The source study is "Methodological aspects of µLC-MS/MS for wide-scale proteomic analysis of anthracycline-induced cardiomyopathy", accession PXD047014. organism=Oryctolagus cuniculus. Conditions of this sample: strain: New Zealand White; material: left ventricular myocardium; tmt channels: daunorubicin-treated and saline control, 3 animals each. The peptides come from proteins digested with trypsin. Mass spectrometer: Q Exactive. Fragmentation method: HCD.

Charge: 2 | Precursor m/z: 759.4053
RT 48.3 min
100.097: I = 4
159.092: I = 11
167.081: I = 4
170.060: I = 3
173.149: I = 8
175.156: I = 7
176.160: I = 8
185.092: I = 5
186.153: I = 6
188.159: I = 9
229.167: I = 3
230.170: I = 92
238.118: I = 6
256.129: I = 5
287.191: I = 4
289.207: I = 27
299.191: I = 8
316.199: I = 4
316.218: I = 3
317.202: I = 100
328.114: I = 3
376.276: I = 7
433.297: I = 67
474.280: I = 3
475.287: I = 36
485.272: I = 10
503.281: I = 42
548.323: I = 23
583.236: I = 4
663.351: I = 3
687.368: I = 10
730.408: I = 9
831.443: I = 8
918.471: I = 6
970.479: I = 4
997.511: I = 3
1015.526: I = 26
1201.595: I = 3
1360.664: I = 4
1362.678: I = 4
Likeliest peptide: [+229.1629]-SWPSAPDDGK[+229.1629]
P(correct): 99%
PTMs: a TMT 6/10/11-plex tag on the N-terminus and a TMT 6/10/11-plex tag on K10
Elemental formula: C62[13C]8H106N14[15N]2O21
Theoretical neutral mass: 1516.7928 Da
Precursor error: +2.2 ppm
Explained intensity: 85%
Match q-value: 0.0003
From protein: PDZ and LIM domain protein 4 (PDLIM4, B7NZK8)
Location: 87-96
Species: Oryctolagus cuniculus
Measured neutral mass: 1516.796 Da
Order taken from the database: A5-P6
Fragment matches: 159.092 is imm W; 167.081 is int PS-H2O; 185.092 is int PS; 230.170 is tag ion; 238.118 is int PSA-H2O; 256.129 is int PSA; 289.207 is a1; 317.202 is b1; 328.114 is int PDD; 376.276 is y1; 433.297 is y2; 475.287 is a2; 485.272 is b2-H2O; 503.281 is b2; 548.323 is y3; 583.236 is int PSAPDD; 663.351 is y4; 687.368 is b4; 831.443 is y6; 918.471 is y7; 970.479 is b7; 997.511 is y8-H2O; 1015.526 is y8; 1201.595 is y9